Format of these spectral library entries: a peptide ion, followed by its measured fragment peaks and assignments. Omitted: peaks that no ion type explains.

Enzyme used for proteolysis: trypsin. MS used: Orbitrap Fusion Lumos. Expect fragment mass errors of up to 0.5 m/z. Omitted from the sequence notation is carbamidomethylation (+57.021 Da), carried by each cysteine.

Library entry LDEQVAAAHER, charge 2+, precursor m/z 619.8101
229.27	85 "b2"
358.19	75 "b3"
441.33	151 "y3 or y8(2+)"
486.24	222 "b4"
495.23	70 "y4-NH3"
505.82	171 "y9(2+)"
512.31	224 "y4"
563.51	187 "y10(2+)"
583.38	464 "y5"
654.38	999 "y6"
753.42	666 "y7"
780.39	161 "b8-H2O"
864.50	93 "y8-NH3"
881.46	268 "y8"
1010.66	168 "y9"
1125.61	125 "y10"
Confidence in the match: confident, 99%

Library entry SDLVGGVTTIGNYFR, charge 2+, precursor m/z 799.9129
203.28	21 "b2"
316.33	162 "b3"
387.36	25 "a4"
415.35	34 "b4"
485.34	23 "y3"
501.47	22 "a6"
511.37	29 "b6-H2O"
529.37	40 "b6"
582.42	20 "y4-NH3"
599.37	39 "y4"
610.44	26 "b7-H2O"
628.55	38 "b7"
656.45	156 "y5"
769.54	96 "y6"
870.56	137 "y7"
943.61	31 "b10"
953.60	28 "y8-H2O"
971.58	465 "y8"
1070.66	108 "y9"
1127.69	235 "y10"
1166.64	42 "y11-H2O"
1184.70	999 "y11"
1283.73	161 "y12"
Confidence in the match: confident, 99%

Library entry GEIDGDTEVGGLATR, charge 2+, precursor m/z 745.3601
159.07	36 "a2"
175.23	31 "y1"
187.14	110 "b2"
276.24	36 "y2"
300.19	47 "b3"
347.25	67 "y3"
415.30	35 "b4"
460.29	27 "y4"
500.31	41 "y5-NH3"
517.35	92 "y5"
557.28	27 "y6-NH3"
574.38	480 "y6"
587.31	45 "b6"
652.34	43 "y13(2+)"
656.46	50 "y7-NH3"
670.37	31 "b7-H2O"
673.45	387 "y7"
688.35	49 "b7"
784.51	36 "y8-H2O"
802.51	309 "y8"
817.33	29 "b8"
885.49	40 "y9-H2O"
903.55	519 "y9"
916.57	23 "b9"
1000.56	34 "y10-H2O"
1018.55	200 "y10"
1057.60	61 "y11-H2O"
1075.56	648 "y11"
1172.58	127 "y12-H2O"
1190.60	999 "y12"
1285.66	27 "y13-H2O"
1303.70	129 "y13"
Confidence in the match: confident, 99%

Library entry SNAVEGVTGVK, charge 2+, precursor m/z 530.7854
185.20	34 "b2-NH3"
202.24	212 "b2"
256.22	31 "b3-NH3"
273.20	280 "b3"
303.34	41 "y3"
344.28	35 "a4"
355.19	44 "b4-NH3"
372.28	43 "b4"
386.30	21 "y4-H2O"
404.39	79 "y4"
484.30	22 "b5-NH3"
503.39	37 "y5"
522.11	53 "precursor-H2O(2+)"
543.35	40 "y6-NH3"
560.45	313 "y6"
671.48	115 "y7-H2O"
689.50	999 "y7"
730.51	28 "a8"
788.51	567 "y8"
859.54	612 "y9"
Confidence in the match: confident, 99%

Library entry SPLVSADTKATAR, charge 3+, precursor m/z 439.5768
157.15	170 "a2 or y1-H2O"
175.11	108 "y1"
185.21	268 "b2"
298.29	173 "b3"
324.35	374 "y6(2+)"
347.26	171 "y3"
369.33	85 "a4"
381.76	145 "y7(2+)"
397.27	106 "b4"
410.78	514 "y12(3+)"
417.44	192 "y8(2+)"
418.29	667 "y4"
460.87	999 "y9(2+)"
484.32	87 "b5"
510.50	924 "y10(2+)"
528.39	121 "y5-H2O"
536.46	100 "b11(2+)"
566.94	532 "y11(2+)"
615.48	187 "y12(2+)"
647.43	206 "y6"
762.43	258 "y7"
833.48	179 "y8"
920.51	685 "y9"
Confidence in the match: confident, 99%

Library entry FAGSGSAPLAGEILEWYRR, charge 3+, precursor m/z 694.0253
219.23	54 "b2"
276.19	28 "b3"
611.54	21 "y9(2+)"
752.12	375 "y12(2+)"
787.72	141 "y13(2+)"
831.18	140 "y14(2+)"
859.74	346 "y15(2+) or b10"
894.17	28 "y16-H2O(2+)"
903.22	178 "y16(2+)"
922.84	102 "y6 or y17-H2O(2+)"
931.77	999 "y17(2+)"
958.28	29 "y18-H2O(2+)"
967.22	252 "y18(2+)"
Confidence in the match: confident, 99%